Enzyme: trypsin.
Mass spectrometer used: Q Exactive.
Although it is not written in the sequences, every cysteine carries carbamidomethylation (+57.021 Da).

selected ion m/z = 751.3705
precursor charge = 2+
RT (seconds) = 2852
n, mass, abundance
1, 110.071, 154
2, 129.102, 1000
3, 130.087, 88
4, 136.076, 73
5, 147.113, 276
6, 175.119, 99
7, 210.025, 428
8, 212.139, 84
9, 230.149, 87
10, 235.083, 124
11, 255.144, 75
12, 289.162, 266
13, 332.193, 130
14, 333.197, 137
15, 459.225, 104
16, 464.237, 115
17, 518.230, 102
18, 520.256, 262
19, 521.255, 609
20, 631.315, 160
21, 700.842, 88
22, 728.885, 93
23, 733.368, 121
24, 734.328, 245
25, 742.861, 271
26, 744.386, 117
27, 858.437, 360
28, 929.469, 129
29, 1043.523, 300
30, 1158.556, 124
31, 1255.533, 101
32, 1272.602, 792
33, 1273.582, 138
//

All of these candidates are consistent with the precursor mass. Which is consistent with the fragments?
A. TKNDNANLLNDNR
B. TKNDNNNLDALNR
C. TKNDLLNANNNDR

Result: A, TKNDNANLLNDNR.

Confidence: confident, 99%
Peak assignments: 175.12 = y1; 212.14 = b2-18; 230.15 = b2; 289.16 = y2; 459.23 = b4; 518.23 = y4; 631.32 = y5; 700.84 = y12(2+); 742.86 = p-17(2+); 744.39 = y6; 858.44 = y7; 929.47 = y8; 1043.52 = y9; 1158.56 = y10; 1272.60 = y11